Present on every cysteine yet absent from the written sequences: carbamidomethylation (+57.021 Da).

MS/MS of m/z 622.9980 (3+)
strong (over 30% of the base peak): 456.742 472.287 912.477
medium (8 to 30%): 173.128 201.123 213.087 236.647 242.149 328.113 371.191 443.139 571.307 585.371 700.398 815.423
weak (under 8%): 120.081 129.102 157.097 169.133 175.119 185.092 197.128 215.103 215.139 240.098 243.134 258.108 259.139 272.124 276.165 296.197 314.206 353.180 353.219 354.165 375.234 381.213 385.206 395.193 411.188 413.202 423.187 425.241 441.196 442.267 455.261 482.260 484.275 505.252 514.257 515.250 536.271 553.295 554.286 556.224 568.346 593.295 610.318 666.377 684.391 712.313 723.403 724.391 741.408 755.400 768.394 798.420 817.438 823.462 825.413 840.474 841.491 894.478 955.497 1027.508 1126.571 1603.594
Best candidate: SLLQELGVDPDDLPVTR
Probability correct: 99%
Calculated monoisotopic mass: 1865.9735 Da
Error: -0.7 ppm
Share of listed intensity explained: 91%
Backbone bonds with an ion: 15 of 16
Protein match: KICSTOR complex protein ITFG2 (ITFG2, Q969R8)
Species: Homo sapiens
Explained peaks:
GV-CO internal: 129.102
GV internal: 157.097
PV-CO internal: 169.133
a2: 173.128
y1: 175.119
DP-CO internal: 185.092
PV internal: 197.128
b2: 201.123
DP internal: 213.087
VD internal: 215.103
EL-CO internal: 215.139
y4^2: 236.647
QE-H2O internal: 240.098
LQ internal: 242.149
EL internal: 243.134
QE internal: 258.108
y2-NH3: 259.139
GVD internal: 272.124
y2: 276.165
b3-H2O: 296.197
b3: 314.206
DPD internal: 328.113
LQE-H2O internal: 353.180
LQE internal: 371.191
y3: 375.234
LGVD internal: 385.206
b4-NH3: 425.241
PDDL internal: 441.196
b4: 442.267
DPDD internal: 443.139
y4-NH3: 455.261
y8^2: 456.742
y4: 472.287
LLQE internal: 484.275
y9-H2O^2: 505.252
y9^2: 514.257
b5-H2O: 553.295
b5-NH3: 554.286
y5-NH3: 568.346
b5: 571.307
y5: 585.371
b6-H2O: 666.377
b6: 684.391
y6: 700.398
b7-H2O: 723.403
b7-NH3: 724.391
b7: 741.408
y14-H2O^2: 768.394
y7: 815.423
b8-NH3: 823.462
y15-NH3^2: 825.413
b8: 840.474
y8: 912.477
y9: 1027.508
y10: 1126.571

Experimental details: Biological source: Homo sapiens. The experiment used HCD for fragmentation.